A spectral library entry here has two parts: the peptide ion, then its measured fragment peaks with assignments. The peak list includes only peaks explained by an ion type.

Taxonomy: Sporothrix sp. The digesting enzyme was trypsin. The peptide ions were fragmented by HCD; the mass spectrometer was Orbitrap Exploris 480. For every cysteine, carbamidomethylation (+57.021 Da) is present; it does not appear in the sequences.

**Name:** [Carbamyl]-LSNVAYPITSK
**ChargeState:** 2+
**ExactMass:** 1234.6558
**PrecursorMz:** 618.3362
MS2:
(129.102,100%) [a1+] | (130.087,20%) [y1-NH3+] | (136.076,90%) [Y immonium] | (147.113,38%) [y1+] | (157.096,25%) [b1+] | (226.119,25%) [b2-H2O+] | (244.131,60%) [b2+] | (335.193,10%) [y3+] | (545.327,19%) [y5+] | (708.393,14%) [y6+] |
(779.432,20%) [y7+]
//
ID confidence: very likely